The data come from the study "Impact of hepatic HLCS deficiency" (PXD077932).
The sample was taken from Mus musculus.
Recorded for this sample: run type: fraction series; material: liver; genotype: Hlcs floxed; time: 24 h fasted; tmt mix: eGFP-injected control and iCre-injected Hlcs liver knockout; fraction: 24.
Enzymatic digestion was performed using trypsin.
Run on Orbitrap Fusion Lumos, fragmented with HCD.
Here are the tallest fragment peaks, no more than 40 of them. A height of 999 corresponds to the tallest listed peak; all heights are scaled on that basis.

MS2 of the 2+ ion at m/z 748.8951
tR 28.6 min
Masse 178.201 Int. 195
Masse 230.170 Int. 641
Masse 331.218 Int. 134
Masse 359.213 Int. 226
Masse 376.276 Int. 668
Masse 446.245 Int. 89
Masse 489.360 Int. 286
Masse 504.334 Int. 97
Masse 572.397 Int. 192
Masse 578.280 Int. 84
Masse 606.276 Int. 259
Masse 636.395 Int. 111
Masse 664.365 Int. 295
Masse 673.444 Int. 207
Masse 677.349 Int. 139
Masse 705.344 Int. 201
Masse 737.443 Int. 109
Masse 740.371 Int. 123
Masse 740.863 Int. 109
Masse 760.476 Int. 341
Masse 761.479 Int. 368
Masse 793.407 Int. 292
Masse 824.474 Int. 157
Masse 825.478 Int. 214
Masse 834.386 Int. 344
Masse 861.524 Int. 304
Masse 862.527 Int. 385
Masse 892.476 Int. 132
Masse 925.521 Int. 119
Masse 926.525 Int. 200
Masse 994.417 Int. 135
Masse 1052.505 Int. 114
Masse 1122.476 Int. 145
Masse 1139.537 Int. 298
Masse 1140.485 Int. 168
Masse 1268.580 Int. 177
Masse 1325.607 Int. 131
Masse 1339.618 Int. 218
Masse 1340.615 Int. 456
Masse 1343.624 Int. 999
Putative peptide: LTDNQTSTM[Oxidation]IK[TMT6plex] - near certain
Modified residues: oxidation on M9 and a TMT 6/10/11-plex tag on K11 | Chemical formula: C59[13C]4H110N15[15N]O23S | Calculated monoisotopic mass: 1495.7755 Da | Share of listed intensity explained: 32% | Precursor neutral mass: 1495.776 Da | Residues whose order the peaks leave open: L1-Q5
Peak assignments: whole tag at 230.170 | y1 at 376.276 | y2 at 489.360 | y3-CH4SO at 572.397 | y3 at 636.395 | y4-CH4SO at 673.444 | y4 at 737.443 | y5-CH4SO at 760.476 | y5 at 824.474 | y6-CH4SO at 861.524 | y6 at 925.521